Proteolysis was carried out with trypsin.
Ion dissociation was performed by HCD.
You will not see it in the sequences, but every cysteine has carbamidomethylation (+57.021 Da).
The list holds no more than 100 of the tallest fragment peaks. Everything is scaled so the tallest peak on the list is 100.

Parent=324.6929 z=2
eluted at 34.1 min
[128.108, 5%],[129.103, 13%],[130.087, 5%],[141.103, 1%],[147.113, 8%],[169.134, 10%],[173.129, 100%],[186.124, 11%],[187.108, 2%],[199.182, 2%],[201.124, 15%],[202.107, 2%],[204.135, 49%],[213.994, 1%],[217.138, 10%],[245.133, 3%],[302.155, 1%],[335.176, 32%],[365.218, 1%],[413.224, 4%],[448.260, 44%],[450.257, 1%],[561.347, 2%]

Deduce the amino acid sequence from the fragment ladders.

Converting the precursor at m/z 324.6929 (2+) to neutral mass gives 647.371 Da.

y ladder from the C-terminus, baseline water + proton = 19.018:
y1 147.113: +128.095 = K
y2 204.135: +57.022 = G
y3 335.176: +131.041 = M
y4 448.260: +113.084 = L/I
y5 561.347: +113.087 = L/I
Last y -> MH+ (whole peptide): 87.03 = S

The peptide assignment is SLLMGK, for which the calculated mass is 647.368 Da. These steps cannot tell L from I.

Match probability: 0.99
Interpreted peaks:
mz,ion
147.11,y(1)+
204.14,y(2)+
335.18,y(3)+
448.26,y(4)+
561.35,y(5)+
201.12,b(2)+
129.10,y(1)-H2O+
130.09,y(1)-NH3+
186.12,y(2)-H2O+
187.11,y(2)-NH3+
173.13,a(2)+
217.14,int(LM-CO)
245.13,int(LM)
302.16,int(LMG)